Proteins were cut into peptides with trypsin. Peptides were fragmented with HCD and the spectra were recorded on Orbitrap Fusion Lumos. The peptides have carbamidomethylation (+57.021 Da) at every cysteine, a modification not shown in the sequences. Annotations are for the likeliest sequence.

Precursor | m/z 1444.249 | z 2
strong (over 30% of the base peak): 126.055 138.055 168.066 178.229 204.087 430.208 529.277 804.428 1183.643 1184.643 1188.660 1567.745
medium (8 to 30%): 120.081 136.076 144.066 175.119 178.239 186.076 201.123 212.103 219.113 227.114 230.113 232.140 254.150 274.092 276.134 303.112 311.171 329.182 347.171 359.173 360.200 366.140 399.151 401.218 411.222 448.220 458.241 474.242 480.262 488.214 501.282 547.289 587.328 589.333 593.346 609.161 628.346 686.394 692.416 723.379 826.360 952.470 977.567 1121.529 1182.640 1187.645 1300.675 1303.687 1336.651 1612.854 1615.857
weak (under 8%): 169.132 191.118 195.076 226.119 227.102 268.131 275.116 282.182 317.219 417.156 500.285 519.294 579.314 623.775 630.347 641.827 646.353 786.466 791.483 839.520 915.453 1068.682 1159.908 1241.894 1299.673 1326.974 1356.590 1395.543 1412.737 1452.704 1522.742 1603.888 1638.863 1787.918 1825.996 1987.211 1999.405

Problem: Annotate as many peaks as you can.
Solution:
- y10, 1188.66
- b4-18, 430.21
- b5-18, 529.28
- b4, 448.22
- y6, 692.42
- imm F, 120.08
- y5, 593.35
- b3, 347.17
- y4, 480.26
- y11, 1303.69
- b5, 547.29
- b6-18, 628.35
- int(QTV), 329.18
- int(QTV-18), 311.17
- int(DPEG), 399.15
- y8, 977.57
- b2, 219.11
- y14, 1615.86
- y7, 791.48
- b6, 646.35
- a2, 191.12
- y16, 1787.92
- a5, 519.29

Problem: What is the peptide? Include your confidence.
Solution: AFQTVVLDPEGDAQIDPNWVVLNQGR[Label:13C(6)] (very high, 99%)

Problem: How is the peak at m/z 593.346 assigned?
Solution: Identity of m/z 593.346: y5 - the last 5 residues (LNQGR), charge 1+.

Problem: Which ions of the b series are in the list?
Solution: b2, b3, b4, b5 and b6.

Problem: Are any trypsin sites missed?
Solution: Zero missed sites.